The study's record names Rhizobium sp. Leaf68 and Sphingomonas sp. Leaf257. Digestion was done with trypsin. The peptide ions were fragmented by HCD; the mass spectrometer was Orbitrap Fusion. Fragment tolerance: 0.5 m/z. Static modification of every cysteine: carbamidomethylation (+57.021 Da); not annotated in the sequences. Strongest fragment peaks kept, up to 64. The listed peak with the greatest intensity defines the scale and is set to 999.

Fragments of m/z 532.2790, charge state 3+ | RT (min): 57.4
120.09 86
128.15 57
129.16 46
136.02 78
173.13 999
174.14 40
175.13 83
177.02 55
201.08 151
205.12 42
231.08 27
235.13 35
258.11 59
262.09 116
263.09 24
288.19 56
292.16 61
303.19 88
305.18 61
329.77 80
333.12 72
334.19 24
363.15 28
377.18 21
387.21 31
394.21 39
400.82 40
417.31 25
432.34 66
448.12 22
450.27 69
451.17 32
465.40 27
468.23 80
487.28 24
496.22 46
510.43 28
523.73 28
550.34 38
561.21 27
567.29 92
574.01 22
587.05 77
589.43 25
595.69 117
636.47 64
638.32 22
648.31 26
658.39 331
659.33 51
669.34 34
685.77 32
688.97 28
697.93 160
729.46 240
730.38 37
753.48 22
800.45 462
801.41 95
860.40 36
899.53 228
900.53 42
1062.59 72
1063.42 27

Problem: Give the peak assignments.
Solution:
173.13  a2
800.45  y7
658.39  y5
729.46  y6
899.53  y8
697.93  y13 2+
201.08  b2
595.69  y11 2+
801.41  y7 M+1
567.29  y10 2+
303.19  y2
120.09  imm(F)
175.13  y1
329.77  y5 2+
136.02  imm(Y)
1062.59  y9
450.27  y8 2+
432.34  y3
258.11  b3
659.33  y5 M+1
900.53  y8 M+1
400.82  y7 2+
730.38  y6 M+1
669.34  y12 2+
387.21  b4-H2O
1063.42  y9 M+1

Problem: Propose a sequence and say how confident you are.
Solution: SIGFGAYVAAPEEKR
Probability: 99%
Not ruled out: -

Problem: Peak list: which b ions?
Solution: b2 and b3.

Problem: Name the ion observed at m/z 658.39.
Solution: The annotation at m/z 658.39 is y5, which stands for the last 5 residues (PEEKR), charge 1+.

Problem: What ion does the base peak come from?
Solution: m/z 173.13 is identified as a2, representing the first 2 residues (SI), charge 1+, minus CO.